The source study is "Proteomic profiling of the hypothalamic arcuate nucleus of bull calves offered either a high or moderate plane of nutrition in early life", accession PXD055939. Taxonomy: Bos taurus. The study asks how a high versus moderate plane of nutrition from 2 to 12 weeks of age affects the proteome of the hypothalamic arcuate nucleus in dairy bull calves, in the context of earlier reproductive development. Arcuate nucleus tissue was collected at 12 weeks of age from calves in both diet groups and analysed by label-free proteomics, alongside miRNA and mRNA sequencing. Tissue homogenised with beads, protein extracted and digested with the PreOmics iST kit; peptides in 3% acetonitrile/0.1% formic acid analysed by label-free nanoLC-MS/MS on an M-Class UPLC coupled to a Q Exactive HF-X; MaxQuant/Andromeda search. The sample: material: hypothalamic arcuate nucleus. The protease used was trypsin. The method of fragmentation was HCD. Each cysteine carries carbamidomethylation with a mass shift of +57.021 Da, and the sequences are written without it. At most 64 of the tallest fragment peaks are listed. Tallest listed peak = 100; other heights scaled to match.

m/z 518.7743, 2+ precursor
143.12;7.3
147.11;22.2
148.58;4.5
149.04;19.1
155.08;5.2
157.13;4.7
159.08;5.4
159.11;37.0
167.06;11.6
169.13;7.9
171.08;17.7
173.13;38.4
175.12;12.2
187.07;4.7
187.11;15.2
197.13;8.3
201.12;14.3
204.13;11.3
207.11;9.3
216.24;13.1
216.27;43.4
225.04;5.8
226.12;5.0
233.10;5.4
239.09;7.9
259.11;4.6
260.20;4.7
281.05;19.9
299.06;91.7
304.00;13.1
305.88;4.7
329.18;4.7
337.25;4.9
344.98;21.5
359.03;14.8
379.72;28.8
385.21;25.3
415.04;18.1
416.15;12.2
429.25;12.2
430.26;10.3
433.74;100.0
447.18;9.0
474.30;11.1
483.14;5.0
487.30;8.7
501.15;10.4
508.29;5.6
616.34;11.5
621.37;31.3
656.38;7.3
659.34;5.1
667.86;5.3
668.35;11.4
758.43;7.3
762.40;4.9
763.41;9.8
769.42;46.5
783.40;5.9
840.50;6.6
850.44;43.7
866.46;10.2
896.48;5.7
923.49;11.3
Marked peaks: 175.12 [y1]; 487.30 [y4]; 616.34 [y5]; 763.41 [y6]; 850.44 [y7]; 187.11 [b2]; 159.11 [a2]
Possible identities:
1. SVSFEQAIR [0.90]
Formula: C45H73N13O15; Monoisotopic mass: 1035.5349 Da; Cleavages seen: 5 of 8; Neutral mass: 1035.534 Da; Order taken from the database: S1-V2, Q6-I8